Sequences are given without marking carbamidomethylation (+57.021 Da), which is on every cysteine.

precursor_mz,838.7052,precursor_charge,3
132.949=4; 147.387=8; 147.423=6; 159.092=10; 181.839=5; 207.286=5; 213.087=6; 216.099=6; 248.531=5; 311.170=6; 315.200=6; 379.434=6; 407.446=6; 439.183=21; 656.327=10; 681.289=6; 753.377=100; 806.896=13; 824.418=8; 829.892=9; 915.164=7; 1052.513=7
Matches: {"LENTQYEGEPDWNNAPPDEPAK": "60%"}
Observed mass: 2513.094 Da
Fragment annotation: 753.377 [y7]; 439.183 [int. PPDE]; 656.327 [y6]; 159.092 [W immonium]; 824.418 [y8]; 1052.513 [y10]; 216.099 [int. NT]; 315.200 [y3]; 213.087 [int. PD]

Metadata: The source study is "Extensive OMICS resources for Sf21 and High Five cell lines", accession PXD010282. Organisms in this study: Spodoptera frugiperda and Trichoplusia ni. Experimental condition: strain: High Five; material: cells; extract: tryptic peptides, high pH reversed-phase prefractionated; method: MaxQuant Andromeda peak list, HCD FTMS. Proteolytic enzyme: trypsin. Fragment m/z values are singly charged equivalents where a charge could be assigned, and as recorded otherwise.